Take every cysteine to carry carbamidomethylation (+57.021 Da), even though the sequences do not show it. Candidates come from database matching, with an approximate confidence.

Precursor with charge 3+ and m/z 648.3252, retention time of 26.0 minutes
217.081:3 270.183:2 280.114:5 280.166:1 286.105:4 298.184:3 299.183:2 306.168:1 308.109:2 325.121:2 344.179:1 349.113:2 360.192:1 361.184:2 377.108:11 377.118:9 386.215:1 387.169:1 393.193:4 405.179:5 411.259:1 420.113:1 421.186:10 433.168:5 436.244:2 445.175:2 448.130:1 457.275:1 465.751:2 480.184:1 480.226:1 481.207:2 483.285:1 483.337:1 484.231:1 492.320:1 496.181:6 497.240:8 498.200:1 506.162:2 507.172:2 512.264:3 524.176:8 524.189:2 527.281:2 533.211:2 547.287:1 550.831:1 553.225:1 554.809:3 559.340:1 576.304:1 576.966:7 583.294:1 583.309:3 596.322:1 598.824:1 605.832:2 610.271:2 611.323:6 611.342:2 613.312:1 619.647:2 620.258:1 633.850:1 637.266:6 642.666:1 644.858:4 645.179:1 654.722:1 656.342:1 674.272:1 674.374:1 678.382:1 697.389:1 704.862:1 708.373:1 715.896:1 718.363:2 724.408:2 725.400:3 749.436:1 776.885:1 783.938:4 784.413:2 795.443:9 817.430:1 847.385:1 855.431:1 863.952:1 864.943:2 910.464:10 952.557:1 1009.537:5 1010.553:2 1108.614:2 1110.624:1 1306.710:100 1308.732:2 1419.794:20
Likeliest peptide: SECFIPTVVDALIHADR - high, 99%
Modifications: only the fixed ones; Elemental formula: C85H135N23O27S; Calculated mass: 1941.9618 Da; Intensity explained: 58%
Ions assigned: y3+ (361.18); y5+ (611.32); y5++ (306.17); y6+ (724.41); y7+ (795.44); y8+ (910.46); y9+ (1009.54); y10+ (1108.61); y10++ (554.81); y12+ (1306.71); y13+ (1419.79); y14++ (783.94); y15++ (863.95); y15+++ (576.30); b2+ (217.08); b3+ (377.11); b4+ (524.18); b5+ (637.27); y4-H2O+ (480.23); y4-NH3+ (481.21); y11-H2O++ (596.32); y12-H2O++ (644.86); y15-NH3++ (855.43); b4-H2O+ (506.16); a3+ (349.11); internal CF (308.11); internal IPTV (411.26); internal PTVVDA (583.31)

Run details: Organism(s): Akkermansia muciniphila ATCC BAA-835. Sample details: strain: ATCC BAA-835; treatment: monoculture; medium: BHI base medium; material: cell pellet; time: 24 h. The sample was digested using trypsin. Instrument: timsTOF Pro.